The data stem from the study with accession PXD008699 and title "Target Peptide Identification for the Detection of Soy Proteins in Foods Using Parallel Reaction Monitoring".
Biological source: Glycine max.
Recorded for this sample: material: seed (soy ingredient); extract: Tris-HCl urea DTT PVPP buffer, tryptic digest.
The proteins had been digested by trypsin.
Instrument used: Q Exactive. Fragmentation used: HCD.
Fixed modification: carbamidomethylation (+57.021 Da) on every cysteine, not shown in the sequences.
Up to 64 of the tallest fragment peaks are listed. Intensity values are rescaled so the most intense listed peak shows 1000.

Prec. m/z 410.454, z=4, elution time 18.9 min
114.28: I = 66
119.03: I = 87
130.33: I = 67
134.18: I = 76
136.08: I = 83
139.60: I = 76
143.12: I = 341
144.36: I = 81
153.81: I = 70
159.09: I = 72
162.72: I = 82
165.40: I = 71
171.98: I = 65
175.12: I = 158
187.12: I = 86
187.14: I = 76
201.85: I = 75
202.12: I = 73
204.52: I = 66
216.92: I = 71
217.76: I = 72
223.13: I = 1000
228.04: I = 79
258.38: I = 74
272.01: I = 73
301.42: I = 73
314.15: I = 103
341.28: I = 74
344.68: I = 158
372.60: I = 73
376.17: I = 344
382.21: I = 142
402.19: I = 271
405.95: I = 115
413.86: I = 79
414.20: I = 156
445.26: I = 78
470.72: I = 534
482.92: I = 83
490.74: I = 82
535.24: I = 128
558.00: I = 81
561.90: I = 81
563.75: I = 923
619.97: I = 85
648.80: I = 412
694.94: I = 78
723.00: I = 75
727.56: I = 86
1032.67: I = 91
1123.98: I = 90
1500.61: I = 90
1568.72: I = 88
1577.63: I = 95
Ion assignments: 175.12 [y1+] | 445.26 [y3+] | 223.13 [y3++] | 344.68 [y5++] | 402.19 [y6++] | 470.72 [y7++] | 314.15 [y7+++] | 535.24 [y8++] | 563.75 [y9++] | 376.17 [y9+++] | 413.86 [y10+++] | 648.80 [y11++] | 382.21 [b4-H2O+] | 202.12 [a2+] | 405.95 [prec-H2O++++]
Candidate: QTLGLGEHDQDNRR
Confidence in the match: 0.99
Mods: none | Molecular formula: C65H107N25O25 | Backbone bonds with an ion: 9 of 13 | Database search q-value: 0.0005 | Protein: Seed maturation protein PM30 (PM30, Q9XET0) | Protein positions: 125-138 | Protein's organism: Glycine max | Measured neutral mass: 1637.787 Da